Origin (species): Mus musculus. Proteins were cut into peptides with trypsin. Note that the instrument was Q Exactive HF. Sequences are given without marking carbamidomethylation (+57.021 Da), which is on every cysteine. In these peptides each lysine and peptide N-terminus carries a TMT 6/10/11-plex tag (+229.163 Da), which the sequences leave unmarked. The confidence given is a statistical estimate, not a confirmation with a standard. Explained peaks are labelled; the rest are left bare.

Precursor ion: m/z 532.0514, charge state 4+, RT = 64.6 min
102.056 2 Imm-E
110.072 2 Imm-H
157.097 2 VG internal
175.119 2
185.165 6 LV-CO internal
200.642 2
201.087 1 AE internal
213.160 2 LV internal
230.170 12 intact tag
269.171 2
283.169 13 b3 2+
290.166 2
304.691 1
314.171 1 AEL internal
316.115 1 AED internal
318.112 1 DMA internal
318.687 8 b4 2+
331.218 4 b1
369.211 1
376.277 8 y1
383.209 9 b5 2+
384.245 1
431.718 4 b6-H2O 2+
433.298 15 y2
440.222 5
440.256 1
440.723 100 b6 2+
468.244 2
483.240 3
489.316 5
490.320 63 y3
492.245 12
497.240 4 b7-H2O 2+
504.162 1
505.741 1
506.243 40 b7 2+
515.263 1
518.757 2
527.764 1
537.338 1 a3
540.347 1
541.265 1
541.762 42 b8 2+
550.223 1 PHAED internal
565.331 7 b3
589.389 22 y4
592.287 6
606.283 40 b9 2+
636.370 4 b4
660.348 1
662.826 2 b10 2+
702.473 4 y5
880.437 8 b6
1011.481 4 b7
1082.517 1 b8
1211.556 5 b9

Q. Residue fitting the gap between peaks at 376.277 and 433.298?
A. The gap comes to 57.021. The residue that fits is glycine (G), residue mass 57.021.

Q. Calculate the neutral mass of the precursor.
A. 2124.176 Da, from (m/z − 1.00728) × 4.

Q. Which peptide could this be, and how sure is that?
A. TPHAEDMAELVIVGGK (99%)

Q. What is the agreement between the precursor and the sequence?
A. Referenced to the computed m/z of 532.0486, the error is +5.2 ppm.

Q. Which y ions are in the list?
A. y1, y2, y3, y4 and y5.

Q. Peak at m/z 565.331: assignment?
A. The peak at m/z 565.331 is the ion b3, which here means the first 3 residues (TPH), charge 1+.